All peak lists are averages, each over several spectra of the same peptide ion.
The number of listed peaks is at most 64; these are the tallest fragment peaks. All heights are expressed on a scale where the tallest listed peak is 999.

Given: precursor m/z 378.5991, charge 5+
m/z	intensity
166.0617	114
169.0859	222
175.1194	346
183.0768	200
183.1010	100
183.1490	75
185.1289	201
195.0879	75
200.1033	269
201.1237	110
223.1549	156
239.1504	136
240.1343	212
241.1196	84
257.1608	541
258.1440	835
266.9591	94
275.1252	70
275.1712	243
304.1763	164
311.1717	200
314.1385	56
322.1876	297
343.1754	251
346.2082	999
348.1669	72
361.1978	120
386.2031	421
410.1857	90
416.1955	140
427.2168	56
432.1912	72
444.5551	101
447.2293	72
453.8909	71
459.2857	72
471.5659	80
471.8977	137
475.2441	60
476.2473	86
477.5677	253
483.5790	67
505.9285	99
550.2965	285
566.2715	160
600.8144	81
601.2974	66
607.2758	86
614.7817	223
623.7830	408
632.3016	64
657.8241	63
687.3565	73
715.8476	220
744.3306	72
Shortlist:
- AIHLDHHTKFDDIAQK - confident
Molecular formula: C84H129N25O25; Calculated mass: 1887.9591 Da; Matched intensity: 44%; Taxon: Escherichia coli; Residues whose order the peaks leave open: A1-I2, L4-D5, H7-F10, Q15-K16
Fragment assignments: 185.13 is b(2), 257.16 is y(2)-H2O, 258.14 is y(2)-NH3, 275.17 is y(2), 304.18 is b(3)-H2O, 322.19 is b(3), 346.21 is y(3), 447.23 is y(11)+++, 459.29 is y(4), 477.57 is b(12)+++, 550.30 is b(5), 600.81 is b(10)++, 687.36 is b(6), 715.85 is b(12)++

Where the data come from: Material from Escherichia coli was analysed. Ions fragmented via HCD.